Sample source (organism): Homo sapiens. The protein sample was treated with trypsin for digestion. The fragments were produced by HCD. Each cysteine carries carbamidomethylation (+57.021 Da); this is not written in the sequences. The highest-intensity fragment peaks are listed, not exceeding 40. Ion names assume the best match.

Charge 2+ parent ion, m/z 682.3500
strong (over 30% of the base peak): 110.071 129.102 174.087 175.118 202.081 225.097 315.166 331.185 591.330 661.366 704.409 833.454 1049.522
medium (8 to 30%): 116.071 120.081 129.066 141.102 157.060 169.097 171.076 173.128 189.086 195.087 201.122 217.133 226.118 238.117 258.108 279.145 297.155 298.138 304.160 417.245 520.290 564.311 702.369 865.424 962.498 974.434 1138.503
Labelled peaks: 520.290 -> y4, 591.330 -> y5, 704.409 -> y6, 833.454 -> y7, 962.498 -> y8, 1049.522 -> y9, 202.081 -> b2, 315.166 -> b3, 129.102 -> y1-H2O, 297.155 -> b3-H2O, 298.138 -> b3-NH3, 174.087 -> a2
Best candidate: NSLSEEIANMKK, highly likely, 90%
PTMs: none
Molecular formula: C56H98N16O21S
Precursor mass error: +3.0 ppm
Source protein: Liprin-alpha-3 (PPFIA3, O75145)
Species: Homo sapiens
Stretches of unproven order: N1-S2, N9-K12